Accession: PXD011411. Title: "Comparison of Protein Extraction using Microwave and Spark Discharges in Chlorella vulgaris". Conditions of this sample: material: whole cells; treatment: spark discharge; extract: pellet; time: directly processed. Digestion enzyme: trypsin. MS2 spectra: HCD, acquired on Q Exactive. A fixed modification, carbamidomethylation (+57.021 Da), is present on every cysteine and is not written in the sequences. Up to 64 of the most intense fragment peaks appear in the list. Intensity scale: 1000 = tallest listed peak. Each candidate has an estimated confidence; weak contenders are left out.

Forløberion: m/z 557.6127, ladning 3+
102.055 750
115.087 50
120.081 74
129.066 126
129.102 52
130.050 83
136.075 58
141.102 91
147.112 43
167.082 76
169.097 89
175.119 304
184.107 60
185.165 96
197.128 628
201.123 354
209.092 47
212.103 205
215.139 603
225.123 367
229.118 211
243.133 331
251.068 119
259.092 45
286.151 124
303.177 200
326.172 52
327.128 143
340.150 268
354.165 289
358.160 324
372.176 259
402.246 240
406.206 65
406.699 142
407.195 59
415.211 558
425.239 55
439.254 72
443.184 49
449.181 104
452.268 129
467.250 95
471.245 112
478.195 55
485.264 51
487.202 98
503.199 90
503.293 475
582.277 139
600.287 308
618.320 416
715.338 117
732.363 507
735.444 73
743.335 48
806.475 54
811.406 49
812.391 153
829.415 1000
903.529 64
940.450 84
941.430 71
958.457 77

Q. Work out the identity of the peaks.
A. y1 +R (175.119); y2 +Q (303.177); y3 +V (402.246); y4 +T (503.293); y5 +D (618.320); y6 +N (732.363); y7 +P (829.415); y7(2+) (415.211); y8 +E (958.457); b2 +EI (243.133); b3 +E (372.176); b4 +I (485.264); b5 +D (600.287); y2-NH3 (286.151); y6-NH3 (715.338); y7-H2O (811.406); y7-NH3 (812.391); y7-H2O(2+) (406.206); y7-NH3(2+) (406.699); y8-H2O (940.450); y8-NH3 (941.430); b2-H2O (225.123); b3-H2O (354.165); b4-H2O (467.250); b5-H2O (582.277); a1 (102.055); a2 (215.139); int PN-CO (184.107); int TV (201.123); int PN (212.103); int ID (229.118); int PND (327.128); int EID-H2O (340.150); int EID (358.160); int IEID (471.245)

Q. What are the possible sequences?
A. EIEIDIEPNDTVQR
Match probability: 0.99
Close rivals: none close